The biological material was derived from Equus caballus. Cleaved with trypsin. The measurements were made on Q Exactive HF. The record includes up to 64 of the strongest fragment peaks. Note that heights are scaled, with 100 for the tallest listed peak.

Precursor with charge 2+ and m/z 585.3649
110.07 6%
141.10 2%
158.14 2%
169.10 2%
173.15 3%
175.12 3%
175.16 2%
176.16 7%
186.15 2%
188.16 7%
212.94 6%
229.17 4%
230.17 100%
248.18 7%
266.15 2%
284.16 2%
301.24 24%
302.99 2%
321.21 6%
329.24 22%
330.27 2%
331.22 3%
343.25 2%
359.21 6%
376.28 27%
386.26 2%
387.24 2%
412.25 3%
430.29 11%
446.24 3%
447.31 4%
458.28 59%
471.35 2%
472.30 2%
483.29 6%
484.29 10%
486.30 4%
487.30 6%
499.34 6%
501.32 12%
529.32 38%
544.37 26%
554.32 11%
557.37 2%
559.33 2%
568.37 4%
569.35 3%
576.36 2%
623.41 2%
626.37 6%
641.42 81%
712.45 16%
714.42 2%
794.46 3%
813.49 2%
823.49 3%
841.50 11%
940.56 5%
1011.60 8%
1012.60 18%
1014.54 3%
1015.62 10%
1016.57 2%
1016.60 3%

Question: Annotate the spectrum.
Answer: y1 (376.28), y2 (447.31), y3 (544.37), y4 (641.42), y4++ (321.21), y5 (712.45), y6 (841.50), b1 (329.24), b2 (458.28), b3 (529.32), b4 (626.37), b6 (794.46), y4-H2O (623.41), y6-H2O (823.49), a1 (301.24), a2 (430.29), a3 (501.32), parent-H2O++ (576.36), internal AP-CO (141.10), internal AP (169.10), internal APP (266.15), whole tag (230.17)

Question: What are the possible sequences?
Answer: [TMT6plex]-VEAPPAK[TMT6plex]
Assignment confidence: 99%
Alternative assignments: none in contention